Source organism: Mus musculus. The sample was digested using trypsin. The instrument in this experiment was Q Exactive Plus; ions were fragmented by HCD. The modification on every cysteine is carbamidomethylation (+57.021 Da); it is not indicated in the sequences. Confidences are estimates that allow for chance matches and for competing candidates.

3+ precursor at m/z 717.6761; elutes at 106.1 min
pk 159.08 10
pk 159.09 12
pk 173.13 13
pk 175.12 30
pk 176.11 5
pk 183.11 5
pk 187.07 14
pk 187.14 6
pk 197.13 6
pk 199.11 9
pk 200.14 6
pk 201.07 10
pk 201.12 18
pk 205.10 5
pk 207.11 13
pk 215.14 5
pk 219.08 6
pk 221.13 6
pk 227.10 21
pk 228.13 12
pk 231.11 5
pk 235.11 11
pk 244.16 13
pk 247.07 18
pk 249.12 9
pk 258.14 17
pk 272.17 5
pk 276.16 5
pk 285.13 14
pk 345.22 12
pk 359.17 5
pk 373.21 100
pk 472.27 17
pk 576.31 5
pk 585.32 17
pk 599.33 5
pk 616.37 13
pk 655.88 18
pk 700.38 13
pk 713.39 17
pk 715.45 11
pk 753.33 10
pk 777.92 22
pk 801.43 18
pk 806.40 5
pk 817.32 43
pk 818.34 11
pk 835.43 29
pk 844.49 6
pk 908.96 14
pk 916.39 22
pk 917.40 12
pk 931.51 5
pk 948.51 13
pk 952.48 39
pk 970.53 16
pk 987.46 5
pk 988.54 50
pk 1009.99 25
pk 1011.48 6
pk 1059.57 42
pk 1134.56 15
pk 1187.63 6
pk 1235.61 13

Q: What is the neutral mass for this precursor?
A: 2150.006 Da; that is (m/z − 1.00728) times 3.

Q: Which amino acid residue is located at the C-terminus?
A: K, lysine.

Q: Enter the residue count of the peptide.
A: 19 residues long.

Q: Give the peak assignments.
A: 276.16 [y2 +EK], 373.21 [y3 +P], 472.27 [y4 +V], 700.38 [y6 +DL], 801.43 [y7 +T], 948.51 [y8 +F], 1134.56 [y10 +GE], 1235.61 [y11 +T], 285.13 [b2 +FH], 817.32 [b7], 916.39 [b8 +V], 258.14 [y2-H2O], 753.33 [b7-CH4SO]

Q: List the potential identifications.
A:
* FHM[Oxidation]VDGNVTGEFTDLVPEK: 0.99

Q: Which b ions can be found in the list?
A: b2, b7 and b8.

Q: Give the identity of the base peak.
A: m/z 373.21 corresponds to y3, i.e. the last 3 residues (PEK), charge 1+.